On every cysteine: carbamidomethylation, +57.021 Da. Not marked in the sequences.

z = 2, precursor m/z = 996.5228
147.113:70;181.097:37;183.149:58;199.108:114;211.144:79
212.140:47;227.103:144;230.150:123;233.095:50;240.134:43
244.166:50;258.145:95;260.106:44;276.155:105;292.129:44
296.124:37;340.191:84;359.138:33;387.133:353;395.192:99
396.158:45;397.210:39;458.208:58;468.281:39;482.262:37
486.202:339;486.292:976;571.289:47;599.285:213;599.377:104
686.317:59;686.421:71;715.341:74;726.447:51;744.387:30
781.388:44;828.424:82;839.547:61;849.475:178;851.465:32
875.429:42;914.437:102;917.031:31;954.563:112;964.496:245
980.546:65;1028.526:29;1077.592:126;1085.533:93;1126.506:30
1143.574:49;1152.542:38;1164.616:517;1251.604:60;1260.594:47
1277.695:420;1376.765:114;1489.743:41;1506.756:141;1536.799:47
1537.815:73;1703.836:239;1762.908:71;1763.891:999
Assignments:
* 147.113 = y1
* 183.149 = internal LP-CO
* 199.108 = internal PE-CO
* 211.144 = internal LP
* 212.140 = b2-H2O
* 227.103 = internal PE
* 230.150 = b2
* 258.145 = y2-H2O
* 260.106 = internal CV
* 276.155 = y2
* 387.133 = internal PEC
* 468.281 = y4-H2O
* 486.202 = internal PECV
* 486.292 = y4
* 599.285 = internal PECVI
* 599.377 = y5
* 686.317 = internal PECVIS
* 686.421 = y6
* 715.341 = b6
* 828.424 = b7
* 849.475 = y7
* 964.496 = y8
* 1028.526 = b9
* 1077.592 = y9
* 1143.574 = b10
* 1164.616 = y10
* 1277.695 = y11
* 1376.765 = y12
* 1489.743 = b13-NH3
* 1506.756 = b13
* 1536.799 = y13
* 1537.815 = y13 isotope
* 1762.908 = y15
Ranked matches:
- TKPECVISLDYSLPLEK (99%)
Matched intensity: 65% | Bond coverage: 13 of 16 | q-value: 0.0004

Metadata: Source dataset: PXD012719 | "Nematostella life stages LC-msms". The sample is from Nematostella vectensis. Proteolytic enzyme: trypsin. Spectra were acquired on Q Exactive. Charge deconvolution was applied to those fragments whose charge was readable.